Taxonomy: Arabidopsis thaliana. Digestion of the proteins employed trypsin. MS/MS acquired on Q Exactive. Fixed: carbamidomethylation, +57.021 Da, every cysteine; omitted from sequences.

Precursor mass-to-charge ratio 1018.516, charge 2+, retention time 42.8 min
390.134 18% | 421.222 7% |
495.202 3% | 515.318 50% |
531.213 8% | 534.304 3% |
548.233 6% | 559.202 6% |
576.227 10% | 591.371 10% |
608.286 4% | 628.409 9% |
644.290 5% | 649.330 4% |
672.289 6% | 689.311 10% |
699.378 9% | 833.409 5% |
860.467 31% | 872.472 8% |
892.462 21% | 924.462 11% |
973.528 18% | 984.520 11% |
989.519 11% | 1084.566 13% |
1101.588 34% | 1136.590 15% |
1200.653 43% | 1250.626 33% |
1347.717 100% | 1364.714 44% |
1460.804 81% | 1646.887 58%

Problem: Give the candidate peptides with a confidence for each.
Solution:
#1 GM[Oxidation]NAWLFVQTDEIPSAIK (prob. 98%)

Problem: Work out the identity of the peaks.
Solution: y(5) = 515.318, a(5) = 548.233, b(5)-NH3 = 559.202, b(5) = 576.227, y(6) = 628.409, b(6)-NH3 = 672.289, b(6) = 689.311, y(8) = 872.472, y(9) = 973.528, y(10)-NH3 = 1084.566, y(10) = 1101.588, y(11) = 1200.653, y(12) = 1347.717, y(13) = 1460.804, y(14) = 1646.887

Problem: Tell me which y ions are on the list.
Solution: y5, y6, y8, y9, y10, y11, y12, y13 and y14.

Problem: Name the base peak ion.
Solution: Assignment for m/z 1347.717: y(12), i.e. the last 12 residues (FVQTDEIPSAIK), charge 1+.